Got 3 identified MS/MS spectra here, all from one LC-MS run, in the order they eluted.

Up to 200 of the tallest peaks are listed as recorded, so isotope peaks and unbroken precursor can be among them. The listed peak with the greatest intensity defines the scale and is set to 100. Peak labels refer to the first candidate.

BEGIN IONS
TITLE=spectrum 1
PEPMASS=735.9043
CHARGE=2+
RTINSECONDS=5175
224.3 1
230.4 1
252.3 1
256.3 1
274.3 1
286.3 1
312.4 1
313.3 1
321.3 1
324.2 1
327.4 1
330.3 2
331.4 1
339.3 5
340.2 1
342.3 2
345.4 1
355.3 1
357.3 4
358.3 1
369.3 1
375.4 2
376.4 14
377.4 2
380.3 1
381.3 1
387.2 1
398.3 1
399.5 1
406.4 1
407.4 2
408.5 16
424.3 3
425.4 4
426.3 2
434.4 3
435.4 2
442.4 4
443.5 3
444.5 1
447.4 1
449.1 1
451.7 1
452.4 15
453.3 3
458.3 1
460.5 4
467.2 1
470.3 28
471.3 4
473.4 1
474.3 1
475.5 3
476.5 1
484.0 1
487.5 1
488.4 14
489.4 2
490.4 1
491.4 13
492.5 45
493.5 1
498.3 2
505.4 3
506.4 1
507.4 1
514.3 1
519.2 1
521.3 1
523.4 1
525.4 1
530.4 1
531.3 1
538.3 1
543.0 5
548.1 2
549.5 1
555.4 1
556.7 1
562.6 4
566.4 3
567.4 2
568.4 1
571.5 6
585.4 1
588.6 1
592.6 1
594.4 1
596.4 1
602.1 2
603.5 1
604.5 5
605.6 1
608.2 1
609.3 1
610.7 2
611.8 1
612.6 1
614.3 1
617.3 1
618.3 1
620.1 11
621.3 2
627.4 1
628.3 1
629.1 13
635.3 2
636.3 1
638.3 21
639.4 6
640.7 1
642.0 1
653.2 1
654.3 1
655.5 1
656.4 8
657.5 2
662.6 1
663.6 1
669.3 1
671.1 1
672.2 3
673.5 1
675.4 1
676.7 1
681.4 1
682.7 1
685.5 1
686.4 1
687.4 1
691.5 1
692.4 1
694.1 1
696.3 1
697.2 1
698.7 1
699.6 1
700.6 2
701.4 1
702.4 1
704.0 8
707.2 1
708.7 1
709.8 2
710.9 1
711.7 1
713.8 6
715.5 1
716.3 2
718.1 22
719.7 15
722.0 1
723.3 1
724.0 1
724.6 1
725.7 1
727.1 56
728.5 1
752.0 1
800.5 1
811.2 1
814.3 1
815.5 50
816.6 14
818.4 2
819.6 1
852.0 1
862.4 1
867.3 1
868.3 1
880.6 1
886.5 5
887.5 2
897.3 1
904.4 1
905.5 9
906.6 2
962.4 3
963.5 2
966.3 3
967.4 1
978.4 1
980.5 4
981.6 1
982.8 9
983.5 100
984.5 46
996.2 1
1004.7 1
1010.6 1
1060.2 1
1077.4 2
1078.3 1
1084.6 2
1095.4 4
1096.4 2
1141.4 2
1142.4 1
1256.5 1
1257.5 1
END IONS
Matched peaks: 376.4 (y1); 491.4 (y2); 604.5 (y3); 815.5 (y5); 886.5 (y6); 983.5 (y7); 492.5 (y7++); 543.0 (y8++); 571.5 (y9++); 629.1 (y10++); 330.3 (b3); 488.4 (b5); 656.4 (b7); 980.5 (b10); 620.1 (y10-H2O++); 470.3 (b5-H2O); 638.3 (b7-H2O); 727.1 (precursor-H2O++); 377.4 (y1 iso1); 471.3 (b5-H2O iso1); 489.4 (b5 iso1); 605.6 (y3 iso1); 639.4 (b7-H2O iso1); 657.5 (b7 iso1); 816.6 (y5 iso1); 887.5 (y6 iso1); 981.6 (b10 iso1); 984.5 (y7 iso1)
Hits:
* TLDGTPAPNIDK(tmt)	confident
PTMs: a TMT 6/10/11-plex tag on K12
Mass error: +0.8 ppm
Protein's organism: Mus musculus
Precursor neutral mass: 1469.794 Da

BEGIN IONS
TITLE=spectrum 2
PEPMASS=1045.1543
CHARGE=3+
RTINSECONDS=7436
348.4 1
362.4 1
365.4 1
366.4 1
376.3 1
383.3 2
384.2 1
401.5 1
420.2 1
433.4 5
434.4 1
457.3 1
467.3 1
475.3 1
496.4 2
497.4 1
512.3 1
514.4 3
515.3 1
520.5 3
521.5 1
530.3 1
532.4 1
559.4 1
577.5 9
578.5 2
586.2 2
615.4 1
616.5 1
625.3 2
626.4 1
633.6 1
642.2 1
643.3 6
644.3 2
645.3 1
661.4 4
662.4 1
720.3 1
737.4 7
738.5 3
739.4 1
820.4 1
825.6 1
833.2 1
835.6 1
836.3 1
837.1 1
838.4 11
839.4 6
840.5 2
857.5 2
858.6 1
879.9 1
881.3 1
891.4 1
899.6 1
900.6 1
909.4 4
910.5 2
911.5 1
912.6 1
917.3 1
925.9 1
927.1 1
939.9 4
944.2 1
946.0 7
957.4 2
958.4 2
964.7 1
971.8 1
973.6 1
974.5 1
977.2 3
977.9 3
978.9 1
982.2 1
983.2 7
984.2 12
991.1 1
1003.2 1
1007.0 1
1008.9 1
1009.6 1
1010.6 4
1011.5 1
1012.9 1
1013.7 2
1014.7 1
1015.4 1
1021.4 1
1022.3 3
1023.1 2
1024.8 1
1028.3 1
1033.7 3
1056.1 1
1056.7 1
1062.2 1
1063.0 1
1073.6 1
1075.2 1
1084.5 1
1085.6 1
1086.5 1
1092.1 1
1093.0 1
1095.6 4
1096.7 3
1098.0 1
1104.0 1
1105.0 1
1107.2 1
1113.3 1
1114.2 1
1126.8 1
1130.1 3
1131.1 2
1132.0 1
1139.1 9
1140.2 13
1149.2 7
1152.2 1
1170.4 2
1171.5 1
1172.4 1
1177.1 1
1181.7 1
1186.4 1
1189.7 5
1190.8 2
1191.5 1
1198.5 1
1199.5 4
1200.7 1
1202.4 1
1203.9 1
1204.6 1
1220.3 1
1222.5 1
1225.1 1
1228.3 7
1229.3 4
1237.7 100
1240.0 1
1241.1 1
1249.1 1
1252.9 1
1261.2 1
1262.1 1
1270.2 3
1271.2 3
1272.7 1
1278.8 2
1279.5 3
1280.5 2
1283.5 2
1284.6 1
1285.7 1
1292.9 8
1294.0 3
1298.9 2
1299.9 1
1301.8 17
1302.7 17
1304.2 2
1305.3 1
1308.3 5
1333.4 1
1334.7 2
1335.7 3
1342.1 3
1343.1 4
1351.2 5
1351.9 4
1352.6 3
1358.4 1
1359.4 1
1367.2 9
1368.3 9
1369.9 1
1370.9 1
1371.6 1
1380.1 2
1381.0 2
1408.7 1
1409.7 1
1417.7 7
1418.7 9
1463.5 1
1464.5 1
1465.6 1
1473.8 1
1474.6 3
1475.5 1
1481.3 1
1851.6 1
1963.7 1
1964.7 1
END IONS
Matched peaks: 433.4 (y2); 520.5 (y3); 577.5 (y4); 737.4 (y5); 838.4 (y6); 909.4 (y7); 1010.6 (y8); 1022.3 (y16++); 1095.6 (y17++); 1139.1 (y18++); 1301.8 (y21++); 1367.2 (y22++); 1417.7 (y23++); 661.4 (b6); 857.5 (b8); 1334.7 (b12); 1351.2 (b24++); 1130.1 (y18-H2O++); 514.4 (b5-H2O); 643.3 (b6-H2O); 1270.2 (b22-H2O++); 1342.1 (b24-H2O++); 434.4 (y2 iso1); 515.3 (b5-H2O iso1); 521.5 (y3 iso1); 578.5 (y4 iso1); 644.3 (b6-H2O iso1); 662.4 (b6 iso1); 738.5 (y5 iso1); 858.6 (b8 iso1); 910.5 (y7 iso1); 1011.5 (y8 iso1)
Hits:
* SVLTMEPVSFENEHSYLC(cam)TATC(cam)GSGK(tmt)	confident
PTMs: carbamidomethylation on C18, carbamidomethylation on C22 and a TMT 6/10/11-plex tag on K26
Mass error: +0.2 ppm
Precursor neutral mass: 3132.441 Da

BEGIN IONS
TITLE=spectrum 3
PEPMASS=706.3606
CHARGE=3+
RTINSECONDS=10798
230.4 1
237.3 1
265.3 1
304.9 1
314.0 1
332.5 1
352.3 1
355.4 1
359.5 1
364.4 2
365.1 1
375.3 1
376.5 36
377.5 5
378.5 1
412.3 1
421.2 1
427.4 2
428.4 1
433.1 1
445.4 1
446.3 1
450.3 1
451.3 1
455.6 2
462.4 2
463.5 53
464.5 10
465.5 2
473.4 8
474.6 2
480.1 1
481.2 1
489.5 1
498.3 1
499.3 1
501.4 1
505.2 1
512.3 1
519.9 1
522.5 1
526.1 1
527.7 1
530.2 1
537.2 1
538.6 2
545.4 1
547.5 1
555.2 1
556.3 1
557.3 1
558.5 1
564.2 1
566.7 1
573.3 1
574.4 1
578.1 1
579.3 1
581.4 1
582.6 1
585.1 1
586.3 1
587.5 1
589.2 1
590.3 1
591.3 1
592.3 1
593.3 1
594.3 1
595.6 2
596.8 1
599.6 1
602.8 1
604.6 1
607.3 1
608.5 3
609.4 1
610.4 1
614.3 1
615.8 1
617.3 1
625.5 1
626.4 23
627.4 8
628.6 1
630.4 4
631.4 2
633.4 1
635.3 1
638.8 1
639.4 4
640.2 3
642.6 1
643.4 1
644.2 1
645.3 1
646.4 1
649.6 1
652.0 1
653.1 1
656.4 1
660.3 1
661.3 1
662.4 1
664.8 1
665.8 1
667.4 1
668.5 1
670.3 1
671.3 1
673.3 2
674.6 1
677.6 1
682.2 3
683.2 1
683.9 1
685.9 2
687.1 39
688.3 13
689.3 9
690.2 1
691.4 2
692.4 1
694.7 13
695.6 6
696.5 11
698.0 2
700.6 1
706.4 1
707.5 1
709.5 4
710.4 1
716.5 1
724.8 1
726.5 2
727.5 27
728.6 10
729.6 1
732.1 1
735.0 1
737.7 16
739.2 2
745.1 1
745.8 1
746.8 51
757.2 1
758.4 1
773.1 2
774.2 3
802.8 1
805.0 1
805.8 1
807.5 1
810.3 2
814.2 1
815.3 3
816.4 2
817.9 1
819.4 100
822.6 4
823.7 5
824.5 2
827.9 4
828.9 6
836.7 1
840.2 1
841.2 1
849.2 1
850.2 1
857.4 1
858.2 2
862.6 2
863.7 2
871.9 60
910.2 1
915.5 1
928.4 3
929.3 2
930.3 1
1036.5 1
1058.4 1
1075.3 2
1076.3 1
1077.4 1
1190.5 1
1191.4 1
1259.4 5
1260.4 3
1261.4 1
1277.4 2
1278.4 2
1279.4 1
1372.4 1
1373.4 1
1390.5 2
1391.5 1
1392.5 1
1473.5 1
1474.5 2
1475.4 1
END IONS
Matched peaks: 376.5 (y1); 463.5 (y2); 626.4 (y3); 727.5 (y4); 364.4 (y4++); 815.3 (b7); 928.4 (b8); 639.4 (b11++); 746.8 (b13++); 827.9 (b14++); 608.5 (y3-H2O); 709.5 (y4-H2O); 822.6 (y5-H2O); 823.7 (y5-NH3); 773.1 (y11-H2O++); 630.4 (b11-H2O++); 687.1 (b12-H2O++); 737.7 (b13-H2O++); 819.4 (b14-H2O++); 377.5 (y1 iso1); 464.5 (y2 iso1); 609.4 (y3-H2O iso1); 627.4 (y3 iso1); 710.4 (y4-H2O iso1); 728.6 (y4 iso1); 816.4 (b7 iso1); 929.3 (b8 iso1)
Hits:
* TPDQIMELFDSITYSK(tmt)	confident
PTMs: a TMT 6/10/11-plex tag on K16
Mass error: -0.1 ppm
Protein's organism: Mus musculus
Precursor neutral mass: 2116.060 Da

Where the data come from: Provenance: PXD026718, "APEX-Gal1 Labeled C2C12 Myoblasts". The analysed material came from Mus musculus. Conditions of this sample: strain: C2C12; material: myoblast cells; treatment: APEX-galectin-1 proximity labeling; extract: streptavidin enrichment of biotinylated proteins. Proteins were digested with trypsin. The mass spectrometer used was Orbitrap Fusion, with CID as the fragmentation method. Fragments were measured at unit resolution, so match them within 0.5 m/z.